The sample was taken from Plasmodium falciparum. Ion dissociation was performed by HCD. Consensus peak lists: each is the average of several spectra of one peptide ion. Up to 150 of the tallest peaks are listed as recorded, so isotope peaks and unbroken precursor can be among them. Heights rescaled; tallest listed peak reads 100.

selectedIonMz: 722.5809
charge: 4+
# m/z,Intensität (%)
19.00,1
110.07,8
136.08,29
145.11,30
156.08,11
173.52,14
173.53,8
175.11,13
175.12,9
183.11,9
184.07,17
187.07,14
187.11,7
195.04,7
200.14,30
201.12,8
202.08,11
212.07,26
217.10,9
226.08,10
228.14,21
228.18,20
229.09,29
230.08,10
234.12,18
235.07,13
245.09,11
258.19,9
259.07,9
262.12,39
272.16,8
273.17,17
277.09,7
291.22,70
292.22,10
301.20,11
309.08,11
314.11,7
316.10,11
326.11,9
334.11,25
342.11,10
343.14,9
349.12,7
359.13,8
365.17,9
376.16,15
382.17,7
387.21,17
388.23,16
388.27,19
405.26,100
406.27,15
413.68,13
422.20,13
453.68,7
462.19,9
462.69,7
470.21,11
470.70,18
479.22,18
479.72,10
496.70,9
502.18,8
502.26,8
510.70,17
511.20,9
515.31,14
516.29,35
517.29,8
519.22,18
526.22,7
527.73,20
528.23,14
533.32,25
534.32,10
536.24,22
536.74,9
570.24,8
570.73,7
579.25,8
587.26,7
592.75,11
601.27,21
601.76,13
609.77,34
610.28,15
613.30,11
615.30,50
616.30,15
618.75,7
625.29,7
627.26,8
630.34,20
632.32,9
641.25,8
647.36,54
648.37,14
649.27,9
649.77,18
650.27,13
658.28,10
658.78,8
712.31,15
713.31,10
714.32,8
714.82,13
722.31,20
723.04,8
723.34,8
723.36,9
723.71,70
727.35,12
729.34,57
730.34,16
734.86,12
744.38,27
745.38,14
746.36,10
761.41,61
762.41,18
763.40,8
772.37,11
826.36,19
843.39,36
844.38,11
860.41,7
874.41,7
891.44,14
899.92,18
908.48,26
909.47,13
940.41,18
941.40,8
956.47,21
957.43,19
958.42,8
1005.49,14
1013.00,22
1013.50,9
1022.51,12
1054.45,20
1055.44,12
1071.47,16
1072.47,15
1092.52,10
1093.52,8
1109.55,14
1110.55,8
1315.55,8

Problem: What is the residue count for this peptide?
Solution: Peptide length = 22 residues.

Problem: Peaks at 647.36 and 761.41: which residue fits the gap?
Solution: Observed 114.05, residue mass 114.04, matched to asparagine (N).

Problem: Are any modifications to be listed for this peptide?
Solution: Yes, it is modified: an iTRAQ 4-plex tag on the N-terminus, oxidation on M14 and an iTRAQ 4-plex tag on K22.

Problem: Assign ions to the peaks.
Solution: 291.22: y1 +K(itraq4), 405.26: y2 +N, 533.32: y3 +Q, 647.36: y4 +N, 761.41: y5 +N, 908.48: y6 +F, 1022.51: y7 +N, 1109.55: y8 +S, 273.17: b1 +(itraq4)-Q, 387.21: b2 +N, 615.30: b4 +NN, 729.34: b5 +N, 843.39: b6 +N, 957.43: b7 +N, 1071.47: b8 +N, 388.23: y2-NH3, 515.31: y3-H2O, 516.29: y3-NH3, 630.34: y4-NH3, 744.38: y5-NH3, 891.44: y6-NH3, 1005.49: y7-NH3, 1092.52: y8-NH3, 713.31: y11-NH3(2+), 899.92: y14-H2O(2+), 712.31: b5-NH3, 826.36: b6-NH3, 940.41: b7-NH3, 1054.45: b8-NH3, 1315.55: b10-NH3, 184.07: int(SN-H2O), 187.07: int(GE), 200.14: int(NI-CO), 202.08: int(SN), 228.14: int(NI), 229.09: int(NN), 234.12: int(NF-CO), 235.07: int(M(ox)S), 259.07: int(EM(ox)-H2O), 262.12: int(NF), 277.09: int(EM(ox)), 316.10: int(GEM(ox)-H2O), 334.11: int(GEM(ox)), 343.14: int(NNN), 349.12: int(M(ox)SN), 376.16: int(NNF), 145.11: intact tag, 292.22: y1 isotope, 406.27: y2 isotope, 517.29: y3-NH3 isotope, 534.32: y3 isotope, 616.30: b4 isotope, 648.37: y4 isotope, 730.34: b5 isotope, 745.38: y5-NH3 isotope, 762.41: y5 isotope, 844.38: b6 isotope, 909.47: y6 isotope, 941.40: b7-NH3 isotope, 958.42: b7 isotope, 1055.44: b8-NH3 isotope, 1072.47: b8 isotope, 1093.52: y8-NH3 isotope, 1110.55: y8 isotope

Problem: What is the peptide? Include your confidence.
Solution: (itraq4)-QNNNNNNNFNIGEM(ox)SNFNNQNK(itraq4) 99%

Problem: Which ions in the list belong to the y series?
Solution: y1, y2, y3, y4, y5, y6, y7 and y8.